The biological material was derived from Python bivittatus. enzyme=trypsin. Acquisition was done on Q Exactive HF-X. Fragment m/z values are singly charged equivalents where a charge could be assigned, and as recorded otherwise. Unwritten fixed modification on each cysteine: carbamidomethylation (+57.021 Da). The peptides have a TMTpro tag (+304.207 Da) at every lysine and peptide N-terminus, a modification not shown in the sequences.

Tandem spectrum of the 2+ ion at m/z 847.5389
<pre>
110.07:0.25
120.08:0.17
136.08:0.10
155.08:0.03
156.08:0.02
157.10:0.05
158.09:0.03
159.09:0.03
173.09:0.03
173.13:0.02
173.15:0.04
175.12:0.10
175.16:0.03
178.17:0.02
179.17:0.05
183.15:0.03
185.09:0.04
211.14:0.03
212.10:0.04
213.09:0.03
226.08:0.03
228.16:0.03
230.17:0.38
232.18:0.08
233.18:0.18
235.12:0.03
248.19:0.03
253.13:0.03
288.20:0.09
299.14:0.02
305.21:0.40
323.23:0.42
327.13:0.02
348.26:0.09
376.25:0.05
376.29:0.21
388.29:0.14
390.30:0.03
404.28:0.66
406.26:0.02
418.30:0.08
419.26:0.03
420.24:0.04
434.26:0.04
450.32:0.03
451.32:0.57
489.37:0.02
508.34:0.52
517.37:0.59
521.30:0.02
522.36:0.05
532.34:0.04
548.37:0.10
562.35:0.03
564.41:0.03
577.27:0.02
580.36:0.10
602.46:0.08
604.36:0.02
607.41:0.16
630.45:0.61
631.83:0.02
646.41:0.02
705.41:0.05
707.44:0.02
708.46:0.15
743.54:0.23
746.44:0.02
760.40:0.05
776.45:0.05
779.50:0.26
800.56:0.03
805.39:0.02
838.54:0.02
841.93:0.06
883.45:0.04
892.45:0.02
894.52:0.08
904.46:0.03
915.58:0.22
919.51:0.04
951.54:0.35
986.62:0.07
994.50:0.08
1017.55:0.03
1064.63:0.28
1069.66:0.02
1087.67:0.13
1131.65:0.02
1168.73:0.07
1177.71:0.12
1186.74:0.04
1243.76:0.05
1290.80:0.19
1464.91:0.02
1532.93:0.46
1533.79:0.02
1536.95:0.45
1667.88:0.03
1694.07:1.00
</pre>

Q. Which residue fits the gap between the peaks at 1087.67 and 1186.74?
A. Subtraction gives 99.07, which matches the residue mass of valine (V) (99.07).

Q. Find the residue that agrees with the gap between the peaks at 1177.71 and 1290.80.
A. Measured gap 113.09 versus residue mass 113.08: a match to leucine or isoleucine (L/I).

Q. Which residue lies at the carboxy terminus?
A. K, that is, lysine.

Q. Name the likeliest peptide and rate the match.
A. VLIIGDATVGK
Chance of being right: 99%
Also possible: n/a

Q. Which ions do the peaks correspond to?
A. y1 451.32, y2 508.34, y3 607.41, y4 708.46, y5 779.50, y6 894.52, y7 951.54, y8 1064.63, y9 1177.71, y10 1290.80, b1 404.28, b2 517.37, b3 630.45, b4 743.54, b5 800.56, b6 915.58, b7 986.62, b8 1087.67, b9 1186.74, b10 1243.76, b8-H2O 1069.66, b9-H2O 1168.73, a1 376.29, a2 489.37, a3 602.46, parent-H2O++ 838.54, parent 1694.07, internal-AT-H2O 155.08, internal-VG 157.10, internal-AT 173.09, tag ion 305.21

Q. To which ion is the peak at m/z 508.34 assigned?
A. The peak at m/z 508.34 is the ion y2, which here means the last 2 residues (GK), charge 1+.